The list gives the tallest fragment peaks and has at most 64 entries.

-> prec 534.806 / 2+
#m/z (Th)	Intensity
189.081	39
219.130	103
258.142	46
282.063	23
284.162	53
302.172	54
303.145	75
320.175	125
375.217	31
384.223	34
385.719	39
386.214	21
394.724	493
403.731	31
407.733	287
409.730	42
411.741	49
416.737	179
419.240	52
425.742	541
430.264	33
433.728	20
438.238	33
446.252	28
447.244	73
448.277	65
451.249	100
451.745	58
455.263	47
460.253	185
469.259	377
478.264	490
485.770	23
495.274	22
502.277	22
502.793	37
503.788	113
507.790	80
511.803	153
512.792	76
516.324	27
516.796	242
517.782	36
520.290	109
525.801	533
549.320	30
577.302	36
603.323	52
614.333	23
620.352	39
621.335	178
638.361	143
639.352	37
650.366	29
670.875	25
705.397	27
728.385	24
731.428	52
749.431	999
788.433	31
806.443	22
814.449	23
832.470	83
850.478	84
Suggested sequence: YRVTTKTSL (confident, 99%)
Elemental formula: C47H81N13O15; Share of listed intensity explained: 54%; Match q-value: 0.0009; Protein's organism: Homo sapiens; Measured neutral mass: 1067.597 Da; Order taken from the database: Y1-R2
Ions assigned: y3-H2O (302.172) | b2-NH3 (303.145) | b2 (320.175) | b6++ (375.217) | b7-H2O++ (416.737) | b3 (419.240) | b7++ (425.742) | y4-H2O (430.264) | y4 (448.277) | b8-H2O++ (460.253) | b8++ (469.259) | b4-H2O (502.277) | b4 (520.290) | precursor-H2O++ (525.801) | y5 (549.320) | b5-H2O (603.323) | b5 (621.335) | y6 (650.366) | b6-H2O (731.428) | b6 (749.431) | b7-H2O (832.470) | b7 (850.478)

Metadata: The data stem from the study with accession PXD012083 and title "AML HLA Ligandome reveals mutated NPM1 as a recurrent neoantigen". Sample organism: Homo sapiens. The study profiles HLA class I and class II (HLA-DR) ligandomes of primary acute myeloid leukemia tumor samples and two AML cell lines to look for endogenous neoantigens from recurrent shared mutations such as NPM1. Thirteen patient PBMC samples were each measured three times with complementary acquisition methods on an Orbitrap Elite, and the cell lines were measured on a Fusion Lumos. Recorded for this sample: material: peripheral blood mononuclear cells; clinical group: acute myeloid leukemia; extract: HLA-bound peptides (immunoprecipitation). These are peptides measured without any protease digest. Precursors were fragmented using CID.